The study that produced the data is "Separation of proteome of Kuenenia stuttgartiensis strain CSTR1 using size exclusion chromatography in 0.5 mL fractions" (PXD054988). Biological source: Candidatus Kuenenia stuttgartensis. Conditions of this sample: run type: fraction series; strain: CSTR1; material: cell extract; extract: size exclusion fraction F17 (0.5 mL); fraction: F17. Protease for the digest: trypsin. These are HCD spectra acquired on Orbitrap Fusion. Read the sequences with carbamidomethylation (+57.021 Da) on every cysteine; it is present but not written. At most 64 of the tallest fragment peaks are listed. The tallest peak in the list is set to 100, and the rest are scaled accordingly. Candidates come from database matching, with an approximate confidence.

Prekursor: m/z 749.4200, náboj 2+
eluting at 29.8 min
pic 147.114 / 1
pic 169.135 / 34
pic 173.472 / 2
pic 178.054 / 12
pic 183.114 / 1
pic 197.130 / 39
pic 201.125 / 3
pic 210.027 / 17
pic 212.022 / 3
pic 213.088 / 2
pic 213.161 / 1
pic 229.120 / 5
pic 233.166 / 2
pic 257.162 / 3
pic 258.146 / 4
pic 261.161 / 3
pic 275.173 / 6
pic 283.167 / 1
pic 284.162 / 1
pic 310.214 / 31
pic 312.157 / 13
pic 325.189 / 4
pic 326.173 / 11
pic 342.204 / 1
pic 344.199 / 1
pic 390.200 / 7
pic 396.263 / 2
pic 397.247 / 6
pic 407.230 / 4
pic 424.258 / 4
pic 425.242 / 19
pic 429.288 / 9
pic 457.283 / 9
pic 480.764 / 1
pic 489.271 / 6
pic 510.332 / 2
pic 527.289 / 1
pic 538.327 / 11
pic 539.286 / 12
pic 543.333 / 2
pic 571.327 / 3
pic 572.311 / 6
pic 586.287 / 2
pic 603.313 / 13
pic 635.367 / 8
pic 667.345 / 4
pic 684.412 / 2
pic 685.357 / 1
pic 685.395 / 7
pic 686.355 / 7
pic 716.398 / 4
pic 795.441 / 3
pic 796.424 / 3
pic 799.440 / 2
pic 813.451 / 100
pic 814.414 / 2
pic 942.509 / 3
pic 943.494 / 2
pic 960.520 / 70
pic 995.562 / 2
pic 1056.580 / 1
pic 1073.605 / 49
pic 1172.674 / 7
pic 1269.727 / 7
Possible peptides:
1. IDPVLFPINVDQK (very high)
PTMs: none
Molecular formula: C70H112N16O20
Error: +1.0 ppm
Explained intensity: 87%
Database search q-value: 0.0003
Species: Kuenenia stuttgartiensis
Specificity: one end was not made by the enzyme
Residues the ladder does not order: I1-D2
Fragment ions:
pic 147.114 / 1 y1
pic 169.135 / 34 internal PV-CO
pic 173.472 / 2 n/a
pic 178.054 / 12 n/a
pic 183.114 / 1 n/a
pic 197.130 / 39 internal PV
pic 201.125 / 3 a2
pic 210.027 / 17 n/a
pic 212.022 / 3 n/a
pic 213.088 / 2 internal DP
pic 213.161 / 1 internal VL
pic 229.120 / 5 b2
pic 233.166 / 2 internal LF-CO
pic 257.162 / 3 y2-H2O
pic 258.146 / 4 y2-NH3
pic 261.161 / 3 internal LF
pic 275.173 / 6 y2
pic 283.167 / 1 n/a
pic 284.162 / 1 n/a
pic 310.214 / 31 internal PVL
pic 312.157 / 13 internal DPV
pic 325.189 / 4 internal PIN
pic 326.173 / 11 b3
pic 342.204 / 1 n/a
pic 344.199 / 1 n/a
pic 390.200 / 7 y3
pic 396.263 / 2 n/a
pic 397.247 / 6 a4
pic 407.230 / 4 y7^2
pic 424.258 / 4 internal PINV
pic 425.242 / 19 b4
pic 429.288 / 9 n/a
pic 457.283 / 9 internal PVLF
pic 480.764 / 1 y8^2
pic 489.271 / 6 y4
pic 510.332 / 2 a5
pic 527.289 / 1 n/a
pic 538.327 / 11 b5
pic 539.286 / 12 internal PINVD
pic 543.333 / 2 n/a
pic 571.327 / 3 n/a
pic 572.311 / 6 n/a
pic 586.287 / 2 y5-NH3
pic 603.313 / 13 y5
pic 635.367 / 8 y11^2
pic 667.345 / 4 internal PINVDQ
pic 684.412 / 2 n/a
pic 685.357 / 1 n/a
pic 685.395 / 7 b6
pic 686.355 / 7 n/a
pic 716.398 / 4 y6
pic 795.441 / 3 y7-H2O
pic 796.424 / 3 y7-NH3
pic 799.440 / 2 n/a
pic 813.451 / 100 y7
pic 814.414 / 2 n/a
pic 942.509 / 3 y8-H2O
pic 943.494 / 2 y8-NH3
pic 960.520 / 70 y8
pic 995.562 / 2 n/a
pic 1056.580 / 1 y9-NH3
pic 1073.605 / 49 y9
pic 1172.674 / 7 y10
pic 1269.727 / 7 y11